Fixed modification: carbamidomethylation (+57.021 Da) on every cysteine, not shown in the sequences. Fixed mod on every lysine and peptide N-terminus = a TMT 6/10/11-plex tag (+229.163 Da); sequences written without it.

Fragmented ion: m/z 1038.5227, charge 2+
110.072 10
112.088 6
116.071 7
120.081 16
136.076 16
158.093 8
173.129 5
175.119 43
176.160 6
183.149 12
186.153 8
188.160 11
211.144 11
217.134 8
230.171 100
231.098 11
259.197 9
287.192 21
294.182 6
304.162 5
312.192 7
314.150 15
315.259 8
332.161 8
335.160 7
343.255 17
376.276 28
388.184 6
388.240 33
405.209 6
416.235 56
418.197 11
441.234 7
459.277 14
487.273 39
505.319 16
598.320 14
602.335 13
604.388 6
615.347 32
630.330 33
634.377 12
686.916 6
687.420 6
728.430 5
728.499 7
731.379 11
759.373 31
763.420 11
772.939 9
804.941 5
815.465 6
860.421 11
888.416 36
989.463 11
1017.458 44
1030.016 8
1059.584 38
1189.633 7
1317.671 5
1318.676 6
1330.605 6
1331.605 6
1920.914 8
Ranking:
#1 GEAE(me)EEEPFSLPLTER, probability 90%
PTMs: methylation on E4; Molecular formula: C88[13C]4H143N20[15N]O33; Monoisotopic mass: 2075.0262 Da; Mass error: +2.3 ppm; Measured neutral mass: 2075.031 Da; Residues the ladder does not order: P8-F9, P12-L13
Explained peaks:
y1: 175.119
y2: 304.162
y3: 405.209
y5: 615.347
y6: 728.430
y7: 815.465
y9: 1059.584
y11: 1317.671
b1: 287.192
b2: 416.235
b3: 487.273
b4: 630.330
b5: 759.373
b6: 888.416
b7: 1017.458
y1-NH3: 158.093
y3-NH3: 388.184
y5-NH3: 598.320
b10-H2O: 1330.605
a1: 259.197
a2: 388.240
a3: 459.277
a4: 602.335
a5: 731.379
a6: 860.421
a7: 989.463
precursor-NH3^2: 1030.016
internal LP-CO: 183.149
internal LP: 211.144
internal TE: 231.098
internal PLT-H2O: 294.182
internal PLT: 312.192
internal PFS-H2O: 314.150
internal PFS: 332.161
internal PLTE: 441.234
Imm-R-NH3: 112.088
Imm-F: 120.081
cleaved tag: 230.171
y11 13C: 1318.676
b10-H2O 13C: 1331.605

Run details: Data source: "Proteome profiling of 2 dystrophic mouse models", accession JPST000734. Taxonomy: Mus musculus. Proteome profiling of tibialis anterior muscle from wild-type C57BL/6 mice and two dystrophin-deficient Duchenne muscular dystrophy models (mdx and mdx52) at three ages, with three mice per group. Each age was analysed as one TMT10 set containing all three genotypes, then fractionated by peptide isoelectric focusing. Sample conditions: strain: C57BL/6 background; material: tibialis anterior muscle; health: mixed: healthy and Duchenne muscular dystrophy models; multiplexed genotypes: wild type, mdx, mdx52 (3 mice each); fraction: IEF fraction 18. Proteins were proteolysed with trypsin. MS/MS on Q Exactive, fragmentation by HCD.